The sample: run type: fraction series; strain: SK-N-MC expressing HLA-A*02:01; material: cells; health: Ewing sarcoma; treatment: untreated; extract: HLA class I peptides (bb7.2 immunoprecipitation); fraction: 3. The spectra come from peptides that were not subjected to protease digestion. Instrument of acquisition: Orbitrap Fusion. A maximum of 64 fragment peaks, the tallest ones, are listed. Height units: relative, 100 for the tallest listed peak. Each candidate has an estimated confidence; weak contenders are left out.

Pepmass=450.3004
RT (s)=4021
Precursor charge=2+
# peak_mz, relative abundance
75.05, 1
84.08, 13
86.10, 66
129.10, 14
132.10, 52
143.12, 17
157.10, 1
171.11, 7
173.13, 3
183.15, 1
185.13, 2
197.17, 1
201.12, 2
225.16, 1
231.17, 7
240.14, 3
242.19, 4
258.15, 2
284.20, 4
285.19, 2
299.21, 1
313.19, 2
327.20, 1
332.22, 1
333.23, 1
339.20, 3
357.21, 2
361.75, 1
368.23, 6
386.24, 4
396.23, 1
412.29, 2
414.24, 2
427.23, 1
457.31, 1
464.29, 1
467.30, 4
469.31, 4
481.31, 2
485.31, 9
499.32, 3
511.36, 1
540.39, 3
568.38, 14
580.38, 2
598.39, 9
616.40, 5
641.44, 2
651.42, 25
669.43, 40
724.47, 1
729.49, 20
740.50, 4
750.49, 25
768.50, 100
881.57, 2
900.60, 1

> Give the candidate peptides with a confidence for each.
GIIKGVTVI 99%

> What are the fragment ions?
768.50 b8 | 86.10 immonium L/I | 132.10 y1 | 669.43 b7 | 651.42 b7-H2O | 750.49 b8-H2O | 729.49 y7 | 143.12 a2 | 129.10 GV-CO internal | 568.38 b6 | 84.08 immonium K-NH3 | 598.39 y6-H2O | 231.17 y2 | 171.11 b2 | 616.40 y6 | 386.24 KGVT internal | 740.50 a8 | 242.19 IK internal | 469.31 b5 | 284.20 b3 | 173.13 VT-CO internal | 540.39 a6 | 240.14 GVT-H2O internal | 201.12 VT internal | 258.15 GVT internal | 412.29 b4 | 641.44 a7 | 357.21 GVTV internal | 285.19 KGV internal | 332.22 y3 | 299.21 IKG internal | 157.10 GV internal

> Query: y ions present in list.
y1, y2, y3, y6 and y7.

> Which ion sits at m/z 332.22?
The ion at m/z 332.22 is y3, corresponding to the last 3 residues (TVI), charge 1+.